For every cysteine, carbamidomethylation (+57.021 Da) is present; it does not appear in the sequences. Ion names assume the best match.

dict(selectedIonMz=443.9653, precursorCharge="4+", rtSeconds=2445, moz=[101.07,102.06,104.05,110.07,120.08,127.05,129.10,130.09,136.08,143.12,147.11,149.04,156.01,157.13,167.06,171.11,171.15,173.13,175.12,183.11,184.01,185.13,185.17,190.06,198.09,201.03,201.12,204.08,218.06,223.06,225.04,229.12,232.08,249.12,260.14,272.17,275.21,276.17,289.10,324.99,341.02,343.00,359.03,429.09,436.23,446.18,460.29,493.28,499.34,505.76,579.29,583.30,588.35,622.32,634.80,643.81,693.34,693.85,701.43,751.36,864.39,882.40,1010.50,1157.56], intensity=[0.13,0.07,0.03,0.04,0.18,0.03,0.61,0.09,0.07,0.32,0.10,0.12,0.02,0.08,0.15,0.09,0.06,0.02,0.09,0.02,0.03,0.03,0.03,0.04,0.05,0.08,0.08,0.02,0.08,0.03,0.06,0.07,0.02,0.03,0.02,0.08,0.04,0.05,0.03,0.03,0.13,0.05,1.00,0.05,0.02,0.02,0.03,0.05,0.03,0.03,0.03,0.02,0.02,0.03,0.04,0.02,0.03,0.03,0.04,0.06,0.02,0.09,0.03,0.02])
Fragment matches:
y1: 147.11
y2: 275.21
y4: 493.28
y5: 622.32
y6: 751.36
y7: 882.40
y8: 1010.50
y8²⁺: 505.76
y9: 1157.56
y9²⁺: 579.29
y10²⁺: 643.81
y11²⁺: 693.34
b2: 218.06
b3: 289.10
y1-H2O: 129.10
y1-NH3: 130.09
y7-H2O: 864.39
y10-H2O²⁺: 634.80
a2: 190.06
Imm-E: 102.06
Imm-M: 104.05
Imm-F: 120.08
y11²⁺ isotope: 693.85
Suggested sequence: GCAVVEFKMEESMKK - almost certain, 99%
Modified residues: only the fixed ones
Molecular formula: C75H125N19O24S3
Mass error: +0.8 ppm
Share of listed intensity explained: 34%
Bond coverage: 12 of 14
Order taken from the database: G1-C2, S12-M13

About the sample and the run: The sample was taken from Homo sapiens. Enzyme: trypsin. The spectra were recorded with HCD fragmentation.